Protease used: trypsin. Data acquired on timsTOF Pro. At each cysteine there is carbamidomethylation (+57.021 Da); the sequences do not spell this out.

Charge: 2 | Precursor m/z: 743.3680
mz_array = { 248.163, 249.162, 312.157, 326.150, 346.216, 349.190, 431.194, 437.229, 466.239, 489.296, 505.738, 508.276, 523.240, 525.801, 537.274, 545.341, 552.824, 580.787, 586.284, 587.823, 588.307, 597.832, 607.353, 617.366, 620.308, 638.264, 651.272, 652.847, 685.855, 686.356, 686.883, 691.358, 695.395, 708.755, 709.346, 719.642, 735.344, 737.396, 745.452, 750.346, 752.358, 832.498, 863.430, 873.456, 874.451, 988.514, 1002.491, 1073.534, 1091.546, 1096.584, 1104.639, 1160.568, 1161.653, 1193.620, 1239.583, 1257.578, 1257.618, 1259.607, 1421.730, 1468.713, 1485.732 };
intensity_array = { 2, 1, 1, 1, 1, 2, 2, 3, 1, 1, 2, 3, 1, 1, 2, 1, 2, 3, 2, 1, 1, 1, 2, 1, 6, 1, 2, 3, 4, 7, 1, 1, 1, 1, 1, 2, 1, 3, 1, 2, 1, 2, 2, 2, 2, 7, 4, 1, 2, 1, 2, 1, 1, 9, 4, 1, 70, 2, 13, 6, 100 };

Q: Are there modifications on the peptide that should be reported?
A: Yes, namely oxidation on M11.

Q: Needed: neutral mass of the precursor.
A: Subtract 1.00728 from the m/z and multiply the result by 2: 1484.721 Da.

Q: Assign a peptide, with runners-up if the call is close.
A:
1) DLPSAEHEVLM[Oxidation]TK | confident

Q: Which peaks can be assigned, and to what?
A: y2 248.163, y4 508.276, y5 607.353, y7 873.456, y7(2+) 437.229, y8 1002.491, y9 1073.534, y9(2+) 537.274, y10 1160.568, y10(2+) 580.787, y11 1257.618, y12(2+) 685.855, b7 750.346, b10 1091.546, y11-CH4SO 1193.620, y11-H2O(2+) 620.308, b5-H2O 466.239, b8-H2O(2+) 431.194, parent 1485.732, y12(2+) isotope 686.356